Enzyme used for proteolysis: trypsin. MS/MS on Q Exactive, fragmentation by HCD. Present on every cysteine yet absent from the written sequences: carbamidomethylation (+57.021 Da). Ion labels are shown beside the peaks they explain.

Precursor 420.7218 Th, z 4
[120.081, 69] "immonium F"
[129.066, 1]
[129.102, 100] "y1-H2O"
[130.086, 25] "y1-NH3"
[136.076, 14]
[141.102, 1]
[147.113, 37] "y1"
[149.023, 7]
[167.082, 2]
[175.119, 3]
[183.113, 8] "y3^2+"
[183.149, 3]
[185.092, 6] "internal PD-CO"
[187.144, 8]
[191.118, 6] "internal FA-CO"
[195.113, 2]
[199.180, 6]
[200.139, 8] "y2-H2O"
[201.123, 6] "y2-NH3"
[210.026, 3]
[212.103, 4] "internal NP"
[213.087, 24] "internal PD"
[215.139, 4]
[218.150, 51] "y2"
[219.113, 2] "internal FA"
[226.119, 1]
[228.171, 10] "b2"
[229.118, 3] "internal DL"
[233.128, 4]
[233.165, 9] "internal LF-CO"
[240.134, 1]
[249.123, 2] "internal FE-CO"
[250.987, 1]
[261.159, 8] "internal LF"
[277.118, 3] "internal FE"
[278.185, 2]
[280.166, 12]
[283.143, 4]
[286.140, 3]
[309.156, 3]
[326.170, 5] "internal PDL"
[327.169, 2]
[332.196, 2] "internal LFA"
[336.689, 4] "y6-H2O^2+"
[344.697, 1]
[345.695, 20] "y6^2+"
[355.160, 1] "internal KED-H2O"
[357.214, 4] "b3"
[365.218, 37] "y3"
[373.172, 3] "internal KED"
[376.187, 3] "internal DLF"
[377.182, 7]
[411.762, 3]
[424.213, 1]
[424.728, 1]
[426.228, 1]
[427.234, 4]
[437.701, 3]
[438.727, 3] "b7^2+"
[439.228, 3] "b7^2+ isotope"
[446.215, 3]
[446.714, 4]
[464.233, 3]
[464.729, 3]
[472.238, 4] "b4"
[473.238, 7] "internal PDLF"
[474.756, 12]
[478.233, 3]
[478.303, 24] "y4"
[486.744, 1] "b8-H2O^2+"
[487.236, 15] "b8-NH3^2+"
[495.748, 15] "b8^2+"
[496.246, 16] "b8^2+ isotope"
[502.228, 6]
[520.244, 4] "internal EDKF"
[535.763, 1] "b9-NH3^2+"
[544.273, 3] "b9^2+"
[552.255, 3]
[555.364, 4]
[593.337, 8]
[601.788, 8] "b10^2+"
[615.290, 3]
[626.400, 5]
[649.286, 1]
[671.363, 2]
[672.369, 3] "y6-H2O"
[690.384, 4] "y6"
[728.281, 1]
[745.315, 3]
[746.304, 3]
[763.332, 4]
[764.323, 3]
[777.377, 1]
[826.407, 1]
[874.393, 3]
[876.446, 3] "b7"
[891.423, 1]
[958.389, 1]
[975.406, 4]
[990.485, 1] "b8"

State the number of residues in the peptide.
Peptide length = 14 residues.

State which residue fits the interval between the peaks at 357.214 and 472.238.
The spacing of 115.024 matches aspartate (D), whose residue mass is 115.027.

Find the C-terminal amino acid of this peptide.
It is lysine (K).

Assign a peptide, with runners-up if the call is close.
VKEDKFENPDLFAK
Reliability: very high, 99%
Other possibilities: none in contention

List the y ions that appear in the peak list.
y1, y2, y3, y4 and y6.

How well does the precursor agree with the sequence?
Calculated m/z: 420.7214; error: +0.9 ppm.

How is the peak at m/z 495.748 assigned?
The peak at m/z 495.748 belongs to b8^2+, i.e. the first 8 residues (VKEDKFEN), charge 2+.

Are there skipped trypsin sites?
Missed after K2 and K5; count 2.